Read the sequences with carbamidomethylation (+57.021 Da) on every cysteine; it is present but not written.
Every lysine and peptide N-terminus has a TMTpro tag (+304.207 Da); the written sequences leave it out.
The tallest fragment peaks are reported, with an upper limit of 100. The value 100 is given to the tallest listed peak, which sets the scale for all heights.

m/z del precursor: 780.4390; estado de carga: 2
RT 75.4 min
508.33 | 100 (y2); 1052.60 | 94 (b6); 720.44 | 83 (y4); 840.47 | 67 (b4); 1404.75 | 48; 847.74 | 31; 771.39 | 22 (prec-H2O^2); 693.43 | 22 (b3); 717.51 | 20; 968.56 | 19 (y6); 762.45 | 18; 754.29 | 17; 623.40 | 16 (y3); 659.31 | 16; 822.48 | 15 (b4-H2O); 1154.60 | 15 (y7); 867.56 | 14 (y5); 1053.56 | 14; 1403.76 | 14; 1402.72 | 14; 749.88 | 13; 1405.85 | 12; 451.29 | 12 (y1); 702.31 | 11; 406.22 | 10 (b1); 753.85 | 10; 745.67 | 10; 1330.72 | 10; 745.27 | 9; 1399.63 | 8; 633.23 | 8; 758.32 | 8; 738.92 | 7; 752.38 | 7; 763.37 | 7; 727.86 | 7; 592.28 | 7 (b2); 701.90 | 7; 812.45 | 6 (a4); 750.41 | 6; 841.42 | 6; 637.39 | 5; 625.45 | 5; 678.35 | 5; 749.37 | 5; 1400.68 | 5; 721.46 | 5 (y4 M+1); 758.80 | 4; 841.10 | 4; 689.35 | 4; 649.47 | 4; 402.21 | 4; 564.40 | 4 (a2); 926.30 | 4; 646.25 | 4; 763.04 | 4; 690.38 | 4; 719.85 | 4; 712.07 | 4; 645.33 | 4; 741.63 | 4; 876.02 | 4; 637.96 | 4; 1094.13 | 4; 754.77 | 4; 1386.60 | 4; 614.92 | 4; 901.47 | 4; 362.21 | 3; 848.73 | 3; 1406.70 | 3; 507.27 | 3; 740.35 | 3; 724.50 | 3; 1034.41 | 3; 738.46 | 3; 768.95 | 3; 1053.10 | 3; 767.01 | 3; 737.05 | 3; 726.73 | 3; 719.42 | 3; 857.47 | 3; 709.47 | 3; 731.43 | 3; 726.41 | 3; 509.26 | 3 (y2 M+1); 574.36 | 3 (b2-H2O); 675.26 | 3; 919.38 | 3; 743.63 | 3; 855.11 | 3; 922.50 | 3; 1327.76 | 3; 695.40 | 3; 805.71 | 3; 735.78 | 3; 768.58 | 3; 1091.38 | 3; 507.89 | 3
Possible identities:
#1 TWTFPDGK	99%
Calculated mass: 1558.8641 Da | Precursor mass error: -0.4 ppm | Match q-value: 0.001 | Species: Streptomyces formicae | Cleavage: one end was not made by the enzyme | Residues the ladder does not order: none

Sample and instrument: The sample comes from Streptomyces formicae. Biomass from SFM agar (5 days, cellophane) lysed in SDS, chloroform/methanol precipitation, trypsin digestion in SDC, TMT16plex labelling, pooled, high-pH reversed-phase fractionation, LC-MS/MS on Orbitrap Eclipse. Recorded for this sample: material: whole-cell biomass; medium: SFM agar; time: 5 days growth. The proteins were cleaved with trypsin. Instrument used: Orbitrap Eclipse. Fragmentation used: CID. Fragment tolerance: 0.5 m/z.